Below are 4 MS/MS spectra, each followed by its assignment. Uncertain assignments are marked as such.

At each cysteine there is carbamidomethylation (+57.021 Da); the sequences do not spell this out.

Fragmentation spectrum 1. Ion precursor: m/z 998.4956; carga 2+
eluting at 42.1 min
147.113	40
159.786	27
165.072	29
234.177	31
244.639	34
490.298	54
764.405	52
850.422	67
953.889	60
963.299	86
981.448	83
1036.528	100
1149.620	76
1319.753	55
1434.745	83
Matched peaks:
147.113	y1 +K
490.298	y5
850.422	y9
1036.528	y11 +SV
1149.620	y12 +L
1434.745	y15 +N[Deamidated]GI
Top candidate: FDIDAN[Deamidated]GILSVSASDKGTGK, 90%
Error: -1.5 ppm
Bonds covered: 6 of 19

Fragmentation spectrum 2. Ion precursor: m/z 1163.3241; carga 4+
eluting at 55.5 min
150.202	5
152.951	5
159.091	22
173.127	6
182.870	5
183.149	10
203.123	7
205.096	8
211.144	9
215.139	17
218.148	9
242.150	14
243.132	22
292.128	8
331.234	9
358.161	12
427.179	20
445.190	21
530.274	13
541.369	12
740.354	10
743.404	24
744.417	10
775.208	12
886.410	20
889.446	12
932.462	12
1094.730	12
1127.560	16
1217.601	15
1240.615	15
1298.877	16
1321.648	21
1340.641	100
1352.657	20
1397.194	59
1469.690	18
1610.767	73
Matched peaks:
218.148	y2 +AK
331.234	y3 +I
541.369	y5 +PI
1240.615	y21++
1340.641	y23++ +AE
1397.194	y24++ +L
243.132	b2 +IE
358.161	b3 +D
445.190	b4 +S
886.410	b8
1127.560	b10 +IQ
427.179	b4-H2O
215.139	a2
183.149	internal PI-CO
211.144	internal PI
242.150	internal IQ
159.091	imm. W
Top candidate: IEDSIEQAIQWLEGNQLAEADEFEDKMKELESICNPIIAK via the M+3 peak, 85%
Bonds covered: 11 of 39

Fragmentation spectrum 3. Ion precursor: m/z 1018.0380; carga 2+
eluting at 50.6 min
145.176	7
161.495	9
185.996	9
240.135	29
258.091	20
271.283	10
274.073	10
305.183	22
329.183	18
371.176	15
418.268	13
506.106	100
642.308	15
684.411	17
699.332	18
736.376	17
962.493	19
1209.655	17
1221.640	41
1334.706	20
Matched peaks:
305.183	y3 +GTK
418.268	y4 +I
1221.640	y11
329.183	b3 +EKA
240.135	b2-H2O
371.176	internal PCI
Top candidate: EKAPCIIFIDEIDAIGTK via the M+2 peak, 90%
Bonds covered: 4 of 17

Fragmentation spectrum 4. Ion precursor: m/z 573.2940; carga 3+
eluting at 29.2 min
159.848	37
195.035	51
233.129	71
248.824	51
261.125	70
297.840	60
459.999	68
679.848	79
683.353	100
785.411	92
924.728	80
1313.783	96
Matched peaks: none made
Top candidate: unassigned

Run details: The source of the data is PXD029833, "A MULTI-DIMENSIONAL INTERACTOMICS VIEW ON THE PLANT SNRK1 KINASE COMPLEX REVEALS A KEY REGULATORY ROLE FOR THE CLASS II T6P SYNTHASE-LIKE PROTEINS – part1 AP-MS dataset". The sample analysed here came from Arabidopsis thaliana. The study maps the protein interaction landscape of the plant SnRK1 kinase complex in Arabidopsis. This part holds affinity purification–mass spectrometry runs of GSrhino-tagged SnRK1 subunits and interactors, expressed in cell cultures or seedlings, with some experiments using DSP cross-linking or digitonin. The enzyme used for digestion was trypsin.